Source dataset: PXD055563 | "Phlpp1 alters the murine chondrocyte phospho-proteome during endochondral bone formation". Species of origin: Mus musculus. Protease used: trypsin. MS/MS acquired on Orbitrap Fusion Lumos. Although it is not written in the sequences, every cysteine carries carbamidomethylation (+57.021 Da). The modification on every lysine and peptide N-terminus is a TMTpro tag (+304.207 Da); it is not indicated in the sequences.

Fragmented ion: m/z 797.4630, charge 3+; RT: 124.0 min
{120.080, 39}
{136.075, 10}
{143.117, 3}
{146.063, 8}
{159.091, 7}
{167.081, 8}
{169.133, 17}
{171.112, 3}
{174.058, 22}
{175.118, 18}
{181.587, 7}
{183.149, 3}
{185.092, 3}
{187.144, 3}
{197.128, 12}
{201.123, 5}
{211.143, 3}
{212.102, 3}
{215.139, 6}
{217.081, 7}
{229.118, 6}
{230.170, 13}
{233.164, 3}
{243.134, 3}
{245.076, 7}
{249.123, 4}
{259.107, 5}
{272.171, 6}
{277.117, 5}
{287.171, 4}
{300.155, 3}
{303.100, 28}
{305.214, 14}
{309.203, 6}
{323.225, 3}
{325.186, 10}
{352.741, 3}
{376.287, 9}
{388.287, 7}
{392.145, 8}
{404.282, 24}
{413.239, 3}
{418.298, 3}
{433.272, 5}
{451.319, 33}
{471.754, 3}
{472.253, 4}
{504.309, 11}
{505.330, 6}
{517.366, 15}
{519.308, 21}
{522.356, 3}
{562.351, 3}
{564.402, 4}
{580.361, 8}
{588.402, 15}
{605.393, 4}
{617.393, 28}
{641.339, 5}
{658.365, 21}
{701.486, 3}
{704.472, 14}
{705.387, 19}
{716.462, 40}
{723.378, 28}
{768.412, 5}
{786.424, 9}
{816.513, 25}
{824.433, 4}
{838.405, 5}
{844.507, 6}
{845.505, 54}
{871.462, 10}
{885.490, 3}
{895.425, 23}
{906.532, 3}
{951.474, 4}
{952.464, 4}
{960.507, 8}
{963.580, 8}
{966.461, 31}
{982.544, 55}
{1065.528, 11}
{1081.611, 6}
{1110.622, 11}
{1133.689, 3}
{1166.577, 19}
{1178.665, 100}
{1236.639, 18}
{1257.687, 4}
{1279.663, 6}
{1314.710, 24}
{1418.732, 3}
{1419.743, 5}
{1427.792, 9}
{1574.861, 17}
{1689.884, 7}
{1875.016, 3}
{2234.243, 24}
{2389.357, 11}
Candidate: VIALDFLGFGFSDKPR, 0.99
PTMs: only the fixed ones
Calculated monoisotopic mass: 2389.3655 Da
Precursor mass error: +0.7 ppm
Bonds covered: 13 of 15
Protein: Mesoderm-specific transcript protein (Mest, Q07646)
Position in protein: 99-114
Organism: Mus musculus
Neutral mass: 2389.367 Da
Order not fixed by the main ion series: G10-F11, S12-D13
Identified fragments:
ion	m/z
immonium F	120.080
y1	175.118
y2	272.171
internal ALD	300.155
intact tag	305.214
y3++	352.741
a1	376.287
b1	404.282
internal IALD	413.239
b2	517.366
b3	588.402
b4	701.486
y3	704.472
b5	816.513
y5	906.532
b6	963.580
y7	1110.622
b8	1133.689
y8	1257.687
y9	1314.710
y10	1427.792
y11	1574.861
y12	1689.884